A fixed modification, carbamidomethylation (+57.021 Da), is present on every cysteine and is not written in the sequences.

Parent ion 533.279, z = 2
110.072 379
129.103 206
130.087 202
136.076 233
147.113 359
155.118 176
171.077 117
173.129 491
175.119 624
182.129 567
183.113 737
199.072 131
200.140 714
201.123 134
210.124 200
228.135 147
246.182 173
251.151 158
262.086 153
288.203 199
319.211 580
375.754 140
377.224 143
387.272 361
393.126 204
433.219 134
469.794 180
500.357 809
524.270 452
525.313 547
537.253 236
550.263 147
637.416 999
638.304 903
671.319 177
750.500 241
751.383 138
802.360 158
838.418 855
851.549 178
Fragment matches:
| m/z | ion |
|---|---|
| 147.11 | y1 |
| 246.18 | y2 |
| 377.22 | y3 |
| 537.25 | y4 |
| 638.30 | y5 |
| 751.38 | y6 |
| 838.42 | y7 |
| 228.14 | b2 |
| 129.10 | y1-H2O |
| 130.09 | y1-NH3 |
| 210.12 | b2-H2O |
| 671.32 | b6-H2O |
| 802.36 | b7-H2O |
| 200.14 | a2 |
| 524.27 | p-H2O++ |
| 393.13 | internal TCM |
First choice: QVSITCMVK
Confidence: secure
PTMs: only the fixed ones | Chemical formula: C44H80N12O14S2 | Monoisotopic mass: 1064.5358 Da | Intensity explained: 38% | Cleavages seen: 7 of 8 | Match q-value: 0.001 | Observed mass: 1064.543 Da

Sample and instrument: The sample is from Homo sapiens. Anti-Flag immunoprecipitation with Flag peptide elution, SDS-PAGE with Coomassie staining, in-gel trypsin digestion (GluC for the kinase assay), LC-MS/MS on an Orbitrap Elite. The sample: strain: BT-549; material: cells; genotype: Flag-STING expression; treatment: anti-Flag immunoprecipitation. Digested with trypsin. Spectra were recorded on LTQ Orbitrap Elite using HCD fragmentation.